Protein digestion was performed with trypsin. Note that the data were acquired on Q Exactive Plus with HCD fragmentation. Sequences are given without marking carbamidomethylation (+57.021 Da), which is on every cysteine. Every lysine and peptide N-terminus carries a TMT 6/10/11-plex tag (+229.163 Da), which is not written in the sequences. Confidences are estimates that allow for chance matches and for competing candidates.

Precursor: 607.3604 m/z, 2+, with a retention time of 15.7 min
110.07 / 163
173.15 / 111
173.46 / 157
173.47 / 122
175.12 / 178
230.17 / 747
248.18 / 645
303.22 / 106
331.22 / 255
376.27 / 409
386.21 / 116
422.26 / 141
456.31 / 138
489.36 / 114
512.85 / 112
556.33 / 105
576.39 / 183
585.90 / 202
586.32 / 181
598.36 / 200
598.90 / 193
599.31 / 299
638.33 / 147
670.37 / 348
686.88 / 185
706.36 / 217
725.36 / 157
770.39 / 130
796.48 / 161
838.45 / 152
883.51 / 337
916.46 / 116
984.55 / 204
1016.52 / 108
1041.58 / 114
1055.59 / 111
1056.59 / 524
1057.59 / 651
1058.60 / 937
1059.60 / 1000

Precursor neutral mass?
Neutral mass: 1212.706 Da; formula: (m/z − 1.00728) × 2.

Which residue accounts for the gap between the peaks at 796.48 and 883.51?
Difference 87.03, in line with serine (S) (residue mass 87.03).

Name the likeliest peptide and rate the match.
TSGYSLK
Certainty: 99%
Alternatives: none close

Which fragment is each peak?
230.17 -> tag ion; 303.22 -> a1; 331.22 -> b1; 376.27 -> y1; 489.36 -> y2; 576.39 -> y3; 598.36 -> prec-18^2; 638.33 -> b4; 725.36 -> b5; 796.48 -> y5; 838.45 -> b6; 883.51 -> y6

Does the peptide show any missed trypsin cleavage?
There are none.

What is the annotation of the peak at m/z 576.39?
It is y3 at m/z 576.39: the last 3 residues (SLK), charge 1+.

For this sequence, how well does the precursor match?
m/z (calc) = 607.3633; error = -4.7 ppm.